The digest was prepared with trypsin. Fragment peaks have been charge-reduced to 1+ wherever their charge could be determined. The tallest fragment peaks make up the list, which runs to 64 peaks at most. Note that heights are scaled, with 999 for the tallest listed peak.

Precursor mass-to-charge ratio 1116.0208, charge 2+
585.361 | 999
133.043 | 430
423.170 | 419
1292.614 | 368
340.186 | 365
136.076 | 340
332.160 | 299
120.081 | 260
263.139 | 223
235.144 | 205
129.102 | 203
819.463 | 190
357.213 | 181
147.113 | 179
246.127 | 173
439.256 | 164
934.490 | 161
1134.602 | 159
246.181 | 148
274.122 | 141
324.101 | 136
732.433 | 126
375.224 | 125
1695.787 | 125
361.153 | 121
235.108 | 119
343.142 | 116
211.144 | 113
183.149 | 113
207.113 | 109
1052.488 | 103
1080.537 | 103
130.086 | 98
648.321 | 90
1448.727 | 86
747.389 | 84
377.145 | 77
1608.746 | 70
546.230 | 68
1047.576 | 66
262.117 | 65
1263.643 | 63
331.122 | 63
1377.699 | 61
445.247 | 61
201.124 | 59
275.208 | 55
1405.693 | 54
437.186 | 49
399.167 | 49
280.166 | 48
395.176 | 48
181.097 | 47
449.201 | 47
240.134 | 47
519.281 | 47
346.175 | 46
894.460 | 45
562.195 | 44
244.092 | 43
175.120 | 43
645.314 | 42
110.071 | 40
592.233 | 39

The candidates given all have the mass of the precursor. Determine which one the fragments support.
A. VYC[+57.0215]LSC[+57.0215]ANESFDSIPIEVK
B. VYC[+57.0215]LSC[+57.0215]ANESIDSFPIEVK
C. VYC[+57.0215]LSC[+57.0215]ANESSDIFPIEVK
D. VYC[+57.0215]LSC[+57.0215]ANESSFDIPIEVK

Answer: B

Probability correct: 99%
Ions assigned: 120.08: immonium F, 129.10: y1-H2O, 130.09: y1-NH3, 133.04: immonium C(cam), 136.08: immonium Y, 147.11: y1, 183.15: int(PI-CO), 201.12: int(LS), 207.11: int(SF-CO), 211.14: int(PI), 235.11: int(SF), 235.14: a2, 244.09: int(NE), 246.13: int(C[+57.0215]L-CO), 246.18: y2, 263.14: b2, 274.12: int(C[+57.0215]L), 324.10: int(YC[+57.0215]), 331.12: int(NES), 332.16: int(SFP), 340.19: int(PIE), 343.14: int(C[+57.0215]LS-H2O), 357.21: y3-H2O, 361.15: int(C[+57.0215]LS), 375.22: y3, 395.18: a3, 423.17: b3, 437.19: int(YC[+57.0215]L), 439.26: int(PIEV), 445.25: int(SFPI), 585.36: y5, 732.43: y6, 819.46: y7, 934.49: y8, 1047.58: y9, 1134.60: y10, 1263.64: y11, 1377.70: y12, 1448.73: y13, 1608.75: y14, 1695.79: y15